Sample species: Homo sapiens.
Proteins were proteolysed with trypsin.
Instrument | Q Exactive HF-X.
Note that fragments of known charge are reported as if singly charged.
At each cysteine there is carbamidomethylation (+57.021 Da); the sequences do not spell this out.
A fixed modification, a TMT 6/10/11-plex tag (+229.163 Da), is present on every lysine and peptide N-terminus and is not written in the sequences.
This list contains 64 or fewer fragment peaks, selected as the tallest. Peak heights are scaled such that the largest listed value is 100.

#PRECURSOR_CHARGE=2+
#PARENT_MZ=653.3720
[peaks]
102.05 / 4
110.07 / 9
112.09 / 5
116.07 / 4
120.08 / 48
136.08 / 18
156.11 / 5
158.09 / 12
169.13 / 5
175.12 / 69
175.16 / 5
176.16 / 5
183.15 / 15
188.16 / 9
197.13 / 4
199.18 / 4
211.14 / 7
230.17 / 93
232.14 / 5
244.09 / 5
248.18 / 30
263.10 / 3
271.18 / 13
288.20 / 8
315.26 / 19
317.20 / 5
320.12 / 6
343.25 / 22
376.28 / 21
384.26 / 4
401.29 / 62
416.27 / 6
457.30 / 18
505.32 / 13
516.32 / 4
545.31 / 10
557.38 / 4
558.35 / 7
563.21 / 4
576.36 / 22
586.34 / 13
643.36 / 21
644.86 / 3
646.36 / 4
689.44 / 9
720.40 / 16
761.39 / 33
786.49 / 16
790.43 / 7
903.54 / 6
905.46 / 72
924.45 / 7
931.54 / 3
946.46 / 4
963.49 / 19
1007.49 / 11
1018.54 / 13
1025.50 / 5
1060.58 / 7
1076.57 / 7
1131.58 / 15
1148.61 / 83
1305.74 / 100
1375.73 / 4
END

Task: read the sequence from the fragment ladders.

The precursor ion (m/z 653.3720, charge 2+) has a neutral mass of 1304.729 Da.

Stepping through the y ions from the C-terminus, beginning from water plus a proton (19.018):
y1 175.12: +156.10 = R
y2 288.20: +113.08 = L/I
y3 401.29: +113.09 = L/I
y4 516.32: +115.03 = D
y6 720.40: +204.08 = possibly F + G (order not shown)
y8 963.49: +243.09 = possibly D + Q, or E + N, or G + W (order not shown)
The last y ion falls 342.25 short of MH+, which corresponds to L/I with the terminal +229.16

b ladder as read from the N-terminus, with a proton (1.007) as the base:
b1 343.25: +342.24 = L/I with the terminal +229.16
b2 457.30: +114.05 = N
b3 586.34: +129.04 = E
b4 643.36: +57.02 = G
b5 790.43: +147.07 = F
b6 905.46: +115.03 = D
b7 1018.54: +113.08 = L/I
Whole peptide (MH+, less water) minus the last b ion: 269.19 = possibly L/I + R (order not shown)

The assignment is INEGFDLLR, and calculation gives its mass as 1304.729 Da. The steps do not tell L from I, so the letters chosen there are not shown by the ladders.

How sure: 99%
Interpreted peaks: 102.05 is immonium E, 112.09 is immonium R-NH3, 120.08 is immonium F, 158.09 is y1-NH3, 175.12 is y1, 230.17 is tag ion, 244.09 is int NE, 263.10 is int FD, 271.18 is y2-NH3, 288.20 is y2, 315.26 is a1, 320.12 is int GFD, 343.25 is b1, 384.26 is y3-NH3, 401.29 is y3, 457.30 is b2, 516.32 is y4, 558.35 is a3, 586.34 is b3, 643.36 is b4, 644.86 is precursor-NH3++, 646.36 is y5-NH3, 720.40 is y6, 790.43 is b5, 905.46 is b6, 946.46 is y8-NH3, 963.49 is y8, 1018.54 is b7, 1305.74 is precursor